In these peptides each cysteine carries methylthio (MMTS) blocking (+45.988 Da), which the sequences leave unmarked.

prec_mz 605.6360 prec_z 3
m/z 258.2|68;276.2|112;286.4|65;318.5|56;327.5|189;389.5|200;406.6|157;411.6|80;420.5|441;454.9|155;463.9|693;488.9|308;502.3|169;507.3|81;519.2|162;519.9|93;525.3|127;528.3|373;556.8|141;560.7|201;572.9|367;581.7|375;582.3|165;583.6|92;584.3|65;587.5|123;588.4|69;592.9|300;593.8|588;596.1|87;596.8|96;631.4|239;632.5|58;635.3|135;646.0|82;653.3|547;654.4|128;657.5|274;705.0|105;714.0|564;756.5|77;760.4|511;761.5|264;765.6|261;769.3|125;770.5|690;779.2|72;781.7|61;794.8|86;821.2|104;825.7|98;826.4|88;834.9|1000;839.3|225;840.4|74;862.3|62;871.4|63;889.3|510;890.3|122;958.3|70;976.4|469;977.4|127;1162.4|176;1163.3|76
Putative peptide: ERPAAQWSEEELLEK
Conf.: almost certain
Close rivals: none in contention
Modifications: none; Monoisotopic mass: 1813.8846 Da; Bond coverage: 11 of 14; Taxon: Bemisia tabaci; Precursor neutral mass: 1813.886 Da; Order not shown by the fragments: E1-R2, P3-A5
Explained peaks:
y2 276.2
b7^2 420.5
b8-H2O^2 454.9
b8^2 463.9
y8^2 488.9
y4 502.3
b5-H2O 507.3
b9-H2O^2 519.2
b5 525.3
b9^2 528.3
y9-H2O^2 572.9
y9^2 581.7
b10^2 592.9
y5 631.4
y5 13C 632.5
b6-H2O 635.3
y10^2 646.0
b6 653.3
b6 13C 654.4
b11^2 657.5
b12^2 714.0
y13-H2O^2 756.5
y6 760.4
y6 13C 761.5
y13^2 765.6
b13^2 770.5
b14-NH3^2 or b14-H2O^2 826.4
b14^2 834.9
b7 839.3
b7 13C 840.4
y7-H2O 871.4
y7 889.3
y7 13C 890.3
y8-H2O 958.3
y8 976.4
y8 13C 977.4
y9 1162.4
y9 13C 1163.3

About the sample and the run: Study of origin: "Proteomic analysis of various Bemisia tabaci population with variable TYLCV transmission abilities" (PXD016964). The material is from Bemisia tabaci. The sample: material: whole adult insects; medium: cotton seedlings. Peptides were generated by digestion with trypsin. Mass spectrometer: LTQ Orbitrap Velos. Fragments were measured at unit resolution, so match them within 0.5 m/z.